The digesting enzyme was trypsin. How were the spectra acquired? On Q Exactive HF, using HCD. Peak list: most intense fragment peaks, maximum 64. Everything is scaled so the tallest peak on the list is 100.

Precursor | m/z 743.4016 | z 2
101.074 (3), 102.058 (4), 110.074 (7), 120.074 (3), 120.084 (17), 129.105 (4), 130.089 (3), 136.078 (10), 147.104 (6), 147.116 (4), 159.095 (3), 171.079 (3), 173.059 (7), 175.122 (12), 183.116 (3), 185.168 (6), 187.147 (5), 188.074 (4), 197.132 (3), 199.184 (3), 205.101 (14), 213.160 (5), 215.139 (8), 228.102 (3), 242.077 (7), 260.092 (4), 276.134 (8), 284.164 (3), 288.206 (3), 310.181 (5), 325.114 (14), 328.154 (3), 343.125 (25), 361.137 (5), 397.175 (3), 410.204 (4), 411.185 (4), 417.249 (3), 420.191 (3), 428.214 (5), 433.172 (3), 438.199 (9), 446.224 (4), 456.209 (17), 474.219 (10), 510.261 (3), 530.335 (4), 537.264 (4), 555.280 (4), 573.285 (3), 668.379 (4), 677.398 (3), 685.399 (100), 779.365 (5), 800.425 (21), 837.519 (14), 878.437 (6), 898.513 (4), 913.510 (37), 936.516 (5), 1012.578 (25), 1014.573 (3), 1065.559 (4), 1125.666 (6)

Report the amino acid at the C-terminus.
R, arginine.

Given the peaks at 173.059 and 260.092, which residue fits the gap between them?
Here the gap is 87.033, a match for serine (S) with its residue mass of 87.032.

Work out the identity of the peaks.
175.122 -> y1 +R; 288.206 -> y2 +L; 685.399 -> y6; 800.425 -> y7 +D; 913.510 -> y8 +L; 1012.578 -> y9 +V; 1125.666 -> y10 +L; 173.059 -> b2 +DG; 260.092 -> b3 +S; 361.137 -> b4 +T; 474.219 -> b5 +L; 573.285 -> b6 +V; 668.379 -> y6-NH3; 242.077 -> b3-H2O; 343.125 -> b4-H2O; 456.209 -> b5-H2O; 555.280 -> b6-H2O; 446.224 -> a5; 213.160 -> internal-LV; 215.139 -> internal-TL

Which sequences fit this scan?
DGSTLVLDPTAQLR [firm, 99%]